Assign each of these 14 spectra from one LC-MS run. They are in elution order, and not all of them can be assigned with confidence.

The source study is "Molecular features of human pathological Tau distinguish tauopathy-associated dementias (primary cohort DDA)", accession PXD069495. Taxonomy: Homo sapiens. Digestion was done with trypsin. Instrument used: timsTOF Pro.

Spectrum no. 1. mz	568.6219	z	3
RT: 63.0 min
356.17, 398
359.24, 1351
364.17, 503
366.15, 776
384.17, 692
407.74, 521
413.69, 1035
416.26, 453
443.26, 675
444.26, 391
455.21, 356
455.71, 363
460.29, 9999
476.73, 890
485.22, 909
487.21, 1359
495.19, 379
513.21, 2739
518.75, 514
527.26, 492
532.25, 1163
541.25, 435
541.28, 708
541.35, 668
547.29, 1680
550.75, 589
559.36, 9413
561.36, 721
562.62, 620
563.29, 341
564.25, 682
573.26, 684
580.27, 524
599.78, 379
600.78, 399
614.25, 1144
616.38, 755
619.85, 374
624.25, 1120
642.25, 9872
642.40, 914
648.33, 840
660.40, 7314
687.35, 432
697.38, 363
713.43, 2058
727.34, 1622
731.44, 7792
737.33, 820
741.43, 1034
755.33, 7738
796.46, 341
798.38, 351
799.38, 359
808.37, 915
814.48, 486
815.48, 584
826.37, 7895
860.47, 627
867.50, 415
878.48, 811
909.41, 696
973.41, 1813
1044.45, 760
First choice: YTPEEIAM(ox)ATVTALR and a sodium ion in place of a proton (+21.982 Da), position not fixed by the fragments, probability 90%
Peak assignments:
  460.29 y4
  642.25 b5
  559.36 y5
  826.37 b7
  731.44 y7
  755.33 b6
  660.40 y6
  713.43 y7-H2O
  973.41 b8
  547.29 parent-CH4SO³⁺
  359.24 y3
  808.37 b7-H2O
  642.40 y6-H2O
  737.33 b6-H2O
  878.48 y8
  1044.45 b9
  443.26 y4-NH3
  541.35 y5-H2O
  860.47 y8-H2O
  562.62 parent-H2O³⁺
  814.48 y8-CH4SO

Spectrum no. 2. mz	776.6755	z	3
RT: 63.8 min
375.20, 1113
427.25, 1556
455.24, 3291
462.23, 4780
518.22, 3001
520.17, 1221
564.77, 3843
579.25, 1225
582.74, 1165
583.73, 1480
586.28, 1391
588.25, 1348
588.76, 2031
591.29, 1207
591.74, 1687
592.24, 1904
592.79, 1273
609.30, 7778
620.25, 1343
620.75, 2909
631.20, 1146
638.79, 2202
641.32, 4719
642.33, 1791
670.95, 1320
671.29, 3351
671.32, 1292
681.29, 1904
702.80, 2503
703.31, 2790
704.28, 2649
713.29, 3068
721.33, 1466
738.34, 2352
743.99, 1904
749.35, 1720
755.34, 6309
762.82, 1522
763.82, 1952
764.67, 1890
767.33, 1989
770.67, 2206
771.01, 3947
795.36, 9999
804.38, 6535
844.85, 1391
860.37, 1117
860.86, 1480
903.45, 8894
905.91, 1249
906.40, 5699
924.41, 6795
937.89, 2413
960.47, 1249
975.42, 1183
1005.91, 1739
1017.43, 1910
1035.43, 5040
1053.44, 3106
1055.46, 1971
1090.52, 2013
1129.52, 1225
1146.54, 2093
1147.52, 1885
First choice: AFVHWYVGEGM(ox)E(-h2o)EGEFSEAR, probability 85%
Calculated monoisotopic mass: 2326.9953 Da
Order taken from the database: A1-F2, E18-R20
Peak assignments:
  795.36 y7
  903.45 b7
  609.30 y5
  924.41 y8
  804.38 b6
  755.34 parent-CH4SO³⁺
  906.40 y8-H2O
  1035.43 y9
  462.23 y4
  641.32 b5
  771.01 parent-H2O³⁺+i
  564.77 b10-H2O²⁺
  455.24 b4
  713.29 y13²⁺
  518.22 y9²⁺
  703.31 b12²⁺+i
  704.28 y13-H2O²⁺
  702.80 b12²⁺
  738.34 y6
  770.67 parent-H2O³⁺
  1146.54 b10
  767.33 b13²⁺
  1055.46 y18²⁺
  1017.43 y9-H2O
  592.24 y10²⁺+i
  1005.91 y17²⁺
  591.74 y10²⁺
  762.82 y14²⁺
  860.86 b15²⁺+i
  586.28 internal VHWY
  588.25 y11-CH4SO²⁺
  620.25 y11²⁺
  670.95 y17³⁺
  960.47 b8
  591.29 y5-H2O
  582.74 y10-H2O²⁺
  860.37 b15²⁺
  375.20 y3

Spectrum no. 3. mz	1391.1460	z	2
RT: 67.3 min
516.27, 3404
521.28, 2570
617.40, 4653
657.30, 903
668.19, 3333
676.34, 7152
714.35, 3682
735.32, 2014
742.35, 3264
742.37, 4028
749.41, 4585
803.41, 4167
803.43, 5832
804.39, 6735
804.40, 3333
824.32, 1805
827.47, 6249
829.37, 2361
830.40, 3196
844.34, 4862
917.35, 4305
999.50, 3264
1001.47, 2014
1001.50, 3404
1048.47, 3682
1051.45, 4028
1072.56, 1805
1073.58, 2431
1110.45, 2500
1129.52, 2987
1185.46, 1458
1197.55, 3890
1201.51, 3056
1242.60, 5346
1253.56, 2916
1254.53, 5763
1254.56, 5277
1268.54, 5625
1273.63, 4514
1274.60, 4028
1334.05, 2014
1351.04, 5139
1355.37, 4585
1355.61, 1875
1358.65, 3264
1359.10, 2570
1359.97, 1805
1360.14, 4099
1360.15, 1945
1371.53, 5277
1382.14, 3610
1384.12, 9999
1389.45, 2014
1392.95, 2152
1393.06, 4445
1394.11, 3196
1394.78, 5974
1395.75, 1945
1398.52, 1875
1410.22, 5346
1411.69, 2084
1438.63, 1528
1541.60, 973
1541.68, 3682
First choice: unassigned

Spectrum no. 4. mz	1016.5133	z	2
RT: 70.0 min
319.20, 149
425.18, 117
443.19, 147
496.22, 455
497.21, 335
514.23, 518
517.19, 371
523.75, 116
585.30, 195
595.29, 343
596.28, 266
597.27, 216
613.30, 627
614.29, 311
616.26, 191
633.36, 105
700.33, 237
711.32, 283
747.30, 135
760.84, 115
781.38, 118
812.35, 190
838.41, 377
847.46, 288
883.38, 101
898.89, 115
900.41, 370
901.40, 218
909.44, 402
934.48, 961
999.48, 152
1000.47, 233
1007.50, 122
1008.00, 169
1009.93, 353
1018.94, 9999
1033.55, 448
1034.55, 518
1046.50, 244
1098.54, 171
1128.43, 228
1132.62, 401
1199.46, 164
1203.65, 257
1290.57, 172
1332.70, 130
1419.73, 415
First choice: EQANAVSEAVVSS(fo)VNTVATK, probability 80%; else EQANAVSEAVVS(fo)SVNTVATK, probability 5%
Peak assignments (first sequence):
  934.48 y9
  613.30 b6
  514.23 b5
  1034.55 y10+i
  496.22 b5-H2O
  1033.55 y10
  1419.73 y14
  1132.62 y11
  900.41 b9
  595.29 b6-H2O
  497.21 b5-NH3
  847.46 y8
  596.28 b6-NH3
  1203.65 y12
  700.33 b7
  585.30 a6
  812.35 b8-NH3
  1098.54 b11
  1008.00 parent-NH3²⁺
  999.48 b10
  319.20 y3
  443.19 b4
  1332.70 y13
  1007.50 parent-H2O²⁺
  425.18 b4-H2O
  633.36 y6
  883.38 b9-NH3

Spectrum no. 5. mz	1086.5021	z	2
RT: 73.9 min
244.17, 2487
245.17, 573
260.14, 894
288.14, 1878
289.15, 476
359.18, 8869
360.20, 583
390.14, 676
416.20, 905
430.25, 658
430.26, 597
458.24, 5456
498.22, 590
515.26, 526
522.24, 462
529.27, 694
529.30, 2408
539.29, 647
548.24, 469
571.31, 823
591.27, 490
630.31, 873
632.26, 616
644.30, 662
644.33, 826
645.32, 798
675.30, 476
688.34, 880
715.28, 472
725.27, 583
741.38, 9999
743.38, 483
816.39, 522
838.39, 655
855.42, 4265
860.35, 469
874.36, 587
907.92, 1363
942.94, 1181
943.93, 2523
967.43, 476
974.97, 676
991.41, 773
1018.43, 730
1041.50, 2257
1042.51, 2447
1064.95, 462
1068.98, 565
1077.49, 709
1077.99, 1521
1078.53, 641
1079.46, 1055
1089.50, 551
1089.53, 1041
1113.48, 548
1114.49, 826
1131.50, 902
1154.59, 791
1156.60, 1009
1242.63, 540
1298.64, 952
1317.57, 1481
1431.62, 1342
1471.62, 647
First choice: C(pam)IAVGES(fo)DGSIWNPDGIDPK, probability 85%
Calculated monoisotopic mass: 2170.9841 Da
Order taken from the database: C1-I2, A3-V4, G5-E6, S7-D8, G9-S10, G16-D18, P19-K20
Peak assignments:
  741.38 y7
  458.24 b4
  855.42 y8
  244.17 y2
  1042.51 y9+i
  529.30 y5
  1041.50 y9
  288.14 b2
  1077.99 parent-NH3²⁺
  1317.57 b12
  1431.62 b13
  942.94 y18²⁺
  1298.64 y12
  1131.50 b11
  260.14 a2
  644.33 y6
  1154.59 y10
  1018.43 b10
  1077.49 parent-H2O²⁺
  644.30 b6
  430.25 a4
  838.39 y8-NH3
  498.22 internal PDGID
  874.36 b8
  1113.48 b11-H2O

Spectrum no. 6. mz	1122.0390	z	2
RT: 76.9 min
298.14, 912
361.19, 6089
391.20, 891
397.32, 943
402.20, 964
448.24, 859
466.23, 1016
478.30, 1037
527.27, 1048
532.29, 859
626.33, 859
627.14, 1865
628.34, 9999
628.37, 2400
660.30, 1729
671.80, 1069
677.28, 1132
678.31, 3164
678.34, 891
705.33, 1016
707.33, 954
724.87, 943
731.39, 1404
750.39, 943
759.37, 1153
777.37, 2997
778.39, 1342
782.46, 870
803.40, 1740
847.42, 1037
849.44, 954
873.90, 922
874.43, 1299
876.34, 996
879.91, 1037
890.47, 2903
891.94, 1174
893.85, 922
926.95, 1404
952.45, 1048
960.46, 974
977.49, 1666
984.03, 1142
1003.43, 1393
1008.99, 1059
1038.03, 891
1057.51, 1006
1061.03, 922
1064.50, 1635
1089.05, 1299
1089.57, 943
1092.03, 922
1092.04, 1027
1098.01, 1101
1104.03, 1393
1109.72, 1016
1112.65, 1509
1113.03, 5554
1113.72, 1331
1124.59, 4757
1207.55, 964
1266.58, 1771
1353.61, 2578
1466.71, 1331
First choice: DLYANTVLSGGTT(fo)MYPGIADR, probability 20%; else DLYANTVLSGGT(fo)TMYPGIADR, probability 20%
Peak assignments (first sequence):
  628.34 y6
  361.19 y3
  1113.03 parent-H2O²⁺
  678.31 b6
  777.37 b7
  890.47 b8
  1353.61 y13
  1266.58 y12
  660.30 b6-H2O
  977.49 b9
  1064.50 y20²⁺
  1466.71 y14
  759.37 b7-H2O
  960.46 b9-NH3

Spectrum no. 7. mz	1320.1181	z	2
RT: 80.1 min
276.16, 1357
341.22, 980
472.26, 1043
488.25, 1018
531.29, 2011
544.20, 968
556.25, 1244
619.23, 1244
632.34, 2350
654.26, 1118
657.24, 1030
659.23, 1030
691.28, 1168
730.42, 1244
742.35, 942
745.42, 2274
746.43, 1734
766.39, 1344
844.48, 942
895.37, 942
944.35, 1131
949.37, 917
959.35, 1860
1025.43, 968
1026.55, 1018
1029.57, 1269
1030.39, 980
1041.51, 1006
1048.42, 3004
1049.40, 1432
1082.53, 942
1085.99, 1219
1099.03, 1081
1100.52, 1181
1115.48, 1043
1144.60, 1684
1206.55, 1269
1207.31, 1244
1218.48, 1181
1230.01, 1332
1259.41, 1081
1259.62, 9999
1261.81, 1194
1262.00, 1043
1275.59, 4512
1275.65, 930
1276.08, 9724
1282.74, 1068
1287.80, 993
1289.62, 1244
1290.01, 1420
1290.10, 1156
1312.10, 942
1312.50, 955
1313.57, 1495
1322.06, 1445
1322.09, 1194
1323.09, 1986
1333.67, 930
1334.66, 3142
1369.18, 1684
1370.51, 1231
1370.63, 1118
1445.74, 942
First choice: LNEDM(diox)AC(pam)SVAGITSDANVLTNELR, probability 35%
Peak assignments:
  1048.42 b9-H2O
  632.34 y5
  745.42 y6
  531.29 y4
  1144.60 y10
  1049.40 b9-NH3
  1029.57 y9
  1206.55 y22²⁺
  844.48 y7
  1445.74 y13

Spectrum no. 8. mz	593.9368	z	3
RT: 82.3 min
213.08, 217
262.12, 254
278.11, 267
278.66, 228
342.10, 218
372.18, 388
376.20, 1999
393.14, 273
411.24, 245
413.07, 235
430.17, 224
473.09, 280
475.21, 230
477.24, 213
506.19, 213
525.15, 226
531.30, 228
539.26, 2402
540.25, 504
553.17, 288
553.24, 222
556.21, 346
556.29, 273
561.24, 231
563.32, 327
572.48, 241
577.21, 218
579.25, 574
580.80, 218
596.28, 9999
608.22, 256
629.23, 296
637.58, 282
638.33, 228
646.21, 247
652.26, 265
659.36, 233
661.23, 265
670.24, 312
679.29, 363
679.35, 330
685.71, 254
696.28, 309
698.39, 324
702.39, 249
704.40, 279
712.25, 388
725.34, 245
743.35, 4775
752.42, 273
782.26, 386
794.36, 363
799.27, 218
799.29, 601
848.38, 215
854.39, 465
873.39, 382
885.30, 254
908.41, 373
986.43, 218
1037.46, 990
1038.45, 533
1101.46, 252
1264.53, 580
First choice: LISW(ox)YDNEFGYSNR, probability 70%
Peak assignments:
  596.28 y5
  743.35 y6
  539.26 y4
  376.20 y3
  1037.46 b8
  1264.53 y10
  579.25 y5-NH3
  854.39 y7-H2O
  372.18 y6²⁺
  908.41 b7
  794.36 b6
  679.35 b5
  393.14 internal YDN
  1101.46 y9
  725.34 y6-H2O
  986.43 y8

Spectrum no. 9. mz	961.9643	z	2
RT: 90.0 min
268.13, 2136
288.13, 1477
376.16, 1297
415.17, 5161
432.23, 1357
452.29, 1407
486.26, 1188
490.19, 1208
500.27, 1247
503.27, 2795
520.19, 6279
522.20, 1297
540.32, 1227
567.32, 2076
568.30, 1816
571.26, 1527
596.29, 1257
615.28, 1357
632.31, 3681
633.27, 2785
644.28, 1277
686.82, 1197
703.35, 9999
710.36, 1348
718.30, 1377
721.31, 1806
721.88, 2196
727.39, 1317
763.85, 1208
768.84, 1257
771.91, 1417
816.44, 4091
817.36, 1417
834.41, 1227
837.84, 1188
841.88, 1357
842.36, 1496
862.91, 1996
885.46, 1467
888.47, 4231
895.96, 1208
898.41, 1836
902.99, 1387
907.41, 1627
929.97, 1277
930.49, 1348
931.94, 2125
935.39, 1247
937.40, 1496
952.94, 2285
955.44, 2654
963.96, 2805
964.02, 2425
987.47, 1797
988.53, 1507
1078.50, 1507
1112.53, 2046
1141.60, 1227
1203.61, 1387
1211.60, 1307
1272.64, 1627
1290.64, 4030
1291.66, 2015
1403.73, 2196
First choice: (fo)-AVC(pam)M(ox)LSNTTAIAEAWAR, probability 90%
Calculated monoisotopic mass: 1921.9026 Da
Order taken from the database: A1-V2, C3-M4, N7-T8, T9-A10, W15-R17
Peak assignments:
  703.35 y6
  520.19 b4
  816.44 y7
  1290.64 y12
  632.31 y5
  503.27 y4
  633.27 b5
  952.94 parent-H2O²⁺
  1403.73 y13
  862.91 y15²⁺
  1272.64 y12-H2O
  988.53 y9
  1203.61 y11
  432.23 y3
  522.20 internal C(pam)M(ox)LS
  929.97 parent-CH4SO²⁺
  935.39 b8

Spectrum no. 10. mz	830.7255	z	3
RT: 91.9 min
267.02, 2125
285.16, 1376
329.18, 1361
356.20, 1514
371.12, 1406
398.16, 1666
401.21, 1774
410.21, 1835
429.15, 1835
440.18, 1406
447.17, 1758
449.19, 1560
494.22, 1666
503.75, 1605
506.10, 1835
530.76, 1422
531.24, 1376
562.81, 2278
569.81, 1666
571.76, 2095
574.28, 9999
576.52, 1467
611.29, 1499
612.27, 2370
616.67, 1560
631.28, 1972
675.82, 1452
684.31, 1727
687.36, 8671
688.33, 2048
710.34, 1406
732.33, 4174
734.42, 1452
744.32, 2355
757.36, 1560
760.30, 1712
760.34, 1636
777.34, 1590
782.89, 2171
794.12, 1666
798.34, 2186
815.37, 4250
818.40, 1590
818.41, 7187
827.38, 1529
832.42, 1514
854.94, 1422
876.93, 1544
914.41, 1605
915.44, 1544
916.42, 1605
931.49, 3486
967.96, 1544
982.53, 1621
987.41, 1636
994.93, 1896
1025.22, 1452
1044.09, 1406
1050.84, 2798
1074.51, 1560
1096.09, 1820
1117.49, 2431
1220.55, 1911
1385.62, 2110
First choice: AEGSDVANAVLDGADC(pam)IMLSGET(-h2o)AK, probability 15%; else AEGSDVANAVLDGADC(pam)IMLS(-h2o)GETAK, probability 10%; else AEGSDVANAVLDGADC(pam)IMLSGE(-h2o)TAK, probability 10%
Peak assignments (first sequence):
  574.28 y6
  687.36 y7
  818.41 y8
  815.37 b9
  732.33 y14²⁺
  931.49 y9
  612.27 b7-H2O
  744.32 b8
  798.34 b9-NH3
  1385.62 b15
  1220.55 y11
  914.41 b10

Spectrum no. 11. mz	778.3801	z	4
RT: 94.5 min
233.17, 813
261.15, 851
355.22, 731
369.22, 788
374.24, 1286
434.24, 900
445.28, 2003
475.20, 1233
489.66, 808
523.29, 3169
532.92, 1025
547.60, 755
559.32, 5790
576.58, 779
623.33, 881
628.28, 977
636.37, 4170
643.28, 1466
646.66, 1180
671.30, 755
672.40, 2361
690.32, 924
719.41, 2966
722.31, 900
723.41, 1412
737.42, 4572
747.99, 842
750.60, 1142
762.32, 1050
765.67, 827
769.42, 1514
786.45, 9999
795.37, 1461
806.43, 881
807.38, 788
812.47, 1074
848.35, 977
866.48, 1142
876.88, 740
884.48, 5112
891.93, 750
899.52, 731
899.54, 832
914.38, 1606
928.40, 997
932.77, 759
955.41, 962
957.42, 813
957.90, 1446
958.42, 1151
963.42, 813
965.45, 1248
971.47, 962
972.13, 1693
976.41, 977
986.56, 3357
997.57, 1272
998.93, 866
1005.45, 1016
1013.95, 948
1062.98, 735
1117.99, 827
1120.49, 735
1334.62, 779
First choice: TVPPAVTGITFLSGGQSEEEASINLNAINK + an iron(III) ion in place of three protons (+52.911 Da) (site open), probability 40%
Peak assignments:
  786.45 y7
  559.32 y5
  986.56 y9
  523.29 internal PPAVTG
  672.40 y6
  445.28 y4
  769.42 y7-NH3
  723.41 b8
  374.24 y3
  1005.45 y19-NH3²⁺
  848.35 y15-NH3²⁺
  1013.95 y19²⁺
  261.15 y2
  957.42 y18²⁺
  369.22 internal PAVT
  876.88 y16-NH3²⁺
  899.52 y8

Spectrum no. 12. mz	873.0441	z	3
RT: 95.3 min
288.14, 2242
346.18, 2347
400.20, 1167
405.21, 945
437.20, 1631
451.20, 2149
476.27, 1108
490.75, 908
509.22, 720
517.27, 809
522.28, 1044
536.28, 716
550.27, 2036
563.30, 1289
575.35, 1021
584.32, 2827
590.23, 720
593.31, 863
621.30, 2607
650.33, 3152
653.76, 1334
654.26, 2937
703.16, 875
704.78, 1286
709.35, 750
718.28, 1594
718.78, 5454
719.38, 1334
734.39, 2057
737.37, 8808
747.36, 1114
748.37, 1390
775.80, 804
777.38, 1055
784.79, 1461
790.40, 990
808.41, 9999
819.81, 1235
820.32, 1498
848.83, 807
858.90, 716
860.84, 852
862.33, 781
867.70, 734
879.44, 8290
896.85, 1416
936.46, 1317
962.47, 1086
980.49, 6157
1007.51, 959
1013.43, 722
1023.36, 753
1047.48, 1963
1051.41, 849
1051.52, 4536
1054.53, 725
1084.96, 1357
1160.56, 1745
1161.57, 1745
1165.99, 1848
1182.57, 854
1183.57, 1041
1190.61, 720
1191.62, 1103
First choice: LC(pam)YVALDFEQEMATAASSSSLEK plus an iron(III) ion in place of three protons (+52.911 Da), site not determined, probability 90%
Peak assignments:
  808.41 y8
  737.37 y7
  879.44 y9
  980.49 y10
  1051.52 y11
  650.33 y6
  621.30 b5
  288.14 b2
  451.20 b3
  734.39 b6
  550.27 b4
  563.30 y5
  476.27 y4
  962.47 y10-H2O
  522.28 a4
  1183.57 y12+i
  790.40 y8-H2O
  490.75 y10²⁺
  593.31 a5
  1182.57 y12
  517.27 y11-H2O²⁺

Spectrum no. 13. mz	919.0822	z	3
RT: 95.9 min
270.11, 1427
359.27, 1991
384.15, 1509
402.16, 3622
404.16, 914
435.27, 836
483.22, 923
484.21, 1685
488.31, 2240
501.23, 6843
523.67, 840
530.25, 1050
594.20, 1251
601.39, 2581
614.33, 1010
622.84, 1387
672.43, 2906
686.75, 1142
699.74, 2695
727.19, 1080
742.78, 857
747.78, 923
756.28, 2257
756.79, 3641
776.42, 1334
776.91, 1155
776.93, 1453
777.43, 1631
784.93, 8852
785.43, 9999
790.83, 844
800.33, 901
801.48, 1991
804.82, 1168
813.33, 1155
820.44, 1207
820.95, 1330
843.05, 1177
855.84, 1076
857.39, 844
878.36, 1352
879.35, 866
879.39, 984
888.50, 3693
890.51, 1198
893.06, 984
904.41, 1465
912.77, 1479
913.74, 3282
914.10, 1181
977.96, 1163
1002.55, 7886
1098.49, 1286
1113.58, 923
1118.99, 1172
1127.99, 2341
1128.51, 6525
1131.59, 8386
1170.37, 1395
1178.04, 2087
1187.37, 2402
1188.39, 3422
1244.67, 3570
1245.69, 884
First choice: DATNVGDEGGFAPNILENSEALELVK and an iron(III) ion in place of three protons (+52.911 Da), position not fixed by the fragments, probability 90%
Peak assignments:
  785.43 y14²⁺+i
  784.93 y14²⁺
  1131.59 y10
  1002.55 y9
  501.23 b5
  888.50 y8
  402.16 b4
  1244.67 y11
  1188.39 b12+i
  672.43 y6
  601.39 y5
  1187.37 b12
  1127.99 y21²⁺
  488.31 y4
  359.27 y3
  801.48 y7
  484.21 b5-NH3
  384.15 b4-H2O
  270.11 b3-H2O
  1170.37 b12-NH3
  622.84 y11²⁺
  776.42 y14-NH3²⁺
  820.44 y15²⁺
  1118.99 y21-H2O²⁺
  614.33 y11-NH3²⁺
  483.22 b5-H2O
  1113.58 y10-H2O

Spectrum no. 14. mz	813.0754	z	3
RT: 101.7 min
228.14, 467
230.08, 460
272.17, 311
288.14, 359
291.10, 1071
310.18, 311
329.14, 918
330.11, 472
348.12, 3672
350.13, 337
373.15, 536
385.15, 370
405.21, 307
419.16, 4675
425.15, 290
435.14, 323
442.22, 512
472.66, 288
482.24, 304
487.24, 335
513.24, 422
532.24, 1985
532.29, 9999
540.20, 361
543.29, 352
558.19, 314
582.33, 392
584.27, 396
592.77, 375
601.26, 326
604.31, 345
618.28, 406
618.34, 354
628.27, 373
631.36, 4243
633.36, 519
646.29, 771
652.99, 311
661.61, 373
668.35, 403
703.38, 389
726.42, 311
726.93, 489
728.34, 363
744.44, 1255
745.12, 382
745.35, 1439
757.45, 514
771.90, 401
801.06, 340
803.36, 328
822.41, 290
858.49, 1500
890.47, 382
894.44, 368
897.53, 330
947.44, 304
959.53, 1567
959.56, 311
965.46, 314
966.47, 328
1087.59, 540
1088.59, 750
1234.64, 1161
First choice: (fo)-FDGALNVDLTEFQTNLVPYPR, probability 90%
Calculated monoisotopic mass: 2436.1961 Da
Order taken from the database: F1-D2, D8-F12, P18-Y19, P20-R21
Peak assignments:
  532.29 y4
  419.16 b4
  631.36 y5
  348.12 b3
  532.24 b5
  959.53 y8
  858.49 y7
  745.35 b7
  744.44 y6
  291.10 b2
  329.14 internal NVD
  646.29 b6
  1087.59 y9
  330.11 b3-H2O
  628.27 b6-H2O
  272.17 y2